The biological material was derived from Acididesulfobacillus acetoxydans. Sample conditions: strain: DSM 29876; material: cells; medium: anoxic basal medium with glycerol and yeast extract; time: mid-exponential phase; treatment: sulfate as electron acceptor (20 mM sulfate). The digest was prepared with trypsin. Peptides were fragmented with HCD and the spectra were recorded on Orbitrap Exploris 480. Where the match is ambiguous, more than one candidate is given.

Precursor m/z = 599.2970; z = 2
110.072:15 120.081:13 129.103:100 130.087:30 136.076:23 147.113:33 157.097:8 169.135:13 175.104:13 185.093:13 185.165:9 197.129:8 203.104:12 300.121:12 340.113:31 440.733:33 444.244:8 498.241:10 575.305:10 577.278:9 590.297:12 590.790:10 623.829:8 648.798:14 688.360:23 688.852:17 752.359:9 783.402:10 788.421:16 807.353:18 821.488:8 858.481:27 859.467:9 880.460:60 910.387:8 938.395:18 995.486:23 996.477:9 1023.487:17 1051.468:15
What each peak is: 147.113 y1, 783.402 y7, 880.460 y8, 440.733 y8 2+, 995.486 y9, 498.241 y9 2+, 203.104 b2, 807.353 b8, 938.395 b9, 1051.468 b10, 129.103 y1-H2O, 130.087 y1-NH3, 185.093 b2-H2O, 300.121 b3-H2O, 1023.487 a10, 590.297 precursor-H2O 2+, 590.790 precursor-NH3 2+
Candidate sequences: {"TTDPGALEMLK and a sodium ion in place of a proton (+21.982 Da), position not fixed by the fragments": 0.90}
Protein: Carbon monoxide dehydrogenase (DEACI_1305, A0A8S0WZ83)
Position in protein: 28-38
Protein's organism: Acididesulfobacillus acetoxydans